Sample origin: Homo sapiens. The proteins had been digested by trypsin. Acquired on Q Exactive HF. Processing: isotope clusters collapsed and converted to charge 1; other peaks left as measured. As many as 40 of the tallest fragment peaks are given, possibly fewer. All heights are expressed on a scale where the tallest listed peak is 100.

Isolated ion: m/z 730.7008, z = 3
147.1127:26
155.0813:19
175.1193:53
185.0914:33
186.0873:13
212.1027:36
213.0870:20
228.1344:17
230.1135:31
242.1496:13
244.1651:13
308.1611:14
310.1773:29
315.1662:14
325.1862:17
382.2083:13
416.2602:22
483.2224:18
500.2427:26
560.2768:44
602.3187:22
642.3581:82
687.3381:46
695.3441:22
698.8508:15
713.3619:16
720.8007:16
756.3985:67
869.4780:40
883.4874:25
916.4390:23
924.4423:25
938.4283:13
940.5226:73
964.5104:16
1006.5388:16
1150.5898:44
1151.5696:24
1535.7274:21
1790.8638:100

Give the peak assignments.
175.1193 = y1; 416.2602 = y3; 642.3581 = y5; 756.3985 = y6; 869.4780 = y7; 1006.5388 = y8; 1150.5898 = y10; 1535.7274 = y13; 1790.8638 = y16; 924.4423 = y17(2+); 230.1135 = b2; 695.3441 = y12-NH3(2+); 212.1027 = b2-H2O; 213.0870 = b2-NH3; 325.1862 = b3-H2O; 382.2083 = b4-H2O; 155.0813 = internal GP; 186.0873 = internal QG; 228.1344 = internal LN; 242.1496 = internal QL

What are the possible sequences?
QTLGPGTEQQGSHLNPEQLR
Match confidence: 99%

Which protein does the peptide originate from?
Alanine--tRNA ligase, mitochondrial (AARS2, Q5JTZ9), residues 644 to 663.

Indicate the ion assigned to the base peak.
m/z 1790.8638 represents y16, namely the last 16 residues (PGTEQQGSHLNPEQLR), charge 1+.